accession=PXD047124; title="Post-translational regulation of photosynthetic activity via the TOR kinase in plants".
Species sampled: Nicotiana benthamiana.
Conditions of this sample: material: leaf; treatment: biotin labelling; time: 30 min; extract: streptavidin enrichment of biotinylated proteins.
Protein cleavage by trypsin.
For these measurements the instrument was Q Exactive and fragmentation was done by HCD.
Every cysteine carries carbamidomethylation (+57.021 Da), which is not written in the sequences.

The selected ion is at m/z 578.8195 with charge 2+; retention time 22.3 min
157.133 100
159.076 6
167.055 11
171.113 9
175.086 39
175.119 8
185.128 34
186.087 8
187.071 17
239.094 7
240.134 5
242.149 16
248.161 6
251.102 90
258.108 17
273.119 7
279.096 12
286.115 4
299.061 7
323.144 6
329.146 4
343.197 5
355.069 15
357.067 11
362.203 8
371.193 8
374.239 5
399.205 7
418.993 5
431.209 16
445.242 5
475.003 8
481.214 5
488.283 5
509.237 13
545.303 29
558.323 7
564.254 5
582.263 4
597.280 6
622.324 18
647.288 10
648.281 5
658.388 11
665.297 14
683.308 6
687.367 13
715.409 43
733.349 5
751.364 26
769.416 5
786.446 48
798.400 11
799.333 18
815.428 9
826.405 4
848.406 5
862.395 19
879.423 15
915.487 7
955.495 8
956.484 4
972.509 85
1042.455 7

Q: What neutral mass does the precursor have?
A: With 1.00728 as the proton mass, (m/z − 1.00728) × 2 = 1155.624 Da.

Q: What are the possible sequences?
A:
1) AIGEAGLGNNIK (99%)

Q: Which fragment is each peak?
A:
157.133  a2
159.076  internal-GE-CO
171.113  internal-IG
185.128  b2
187.071  internal-GE
242.149  b3
258.108  internal-GEA
286.115  internal-GNN
343.197  a4
371.193  b4
374.239  y3
488.283  y4
545.303  y5
658.388  y6
715.409  y7
769.416  y8-NH3
786.446  y8
879.423  b10-H2O
915.487  y9
972.509  y10

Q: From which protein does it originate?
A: Glucan endo-1,3-beta-glucosidase, basic vacuolar isoform GGIB50 (P23546, Nicotiana tabacum), residues 152 to 163; number of other genes with the same peptide: 4.

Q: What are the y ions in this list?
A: y3, y4, y5, y6, y7, y8, y9 and y10.

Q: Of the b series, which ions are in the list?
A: b2, b3 and b4.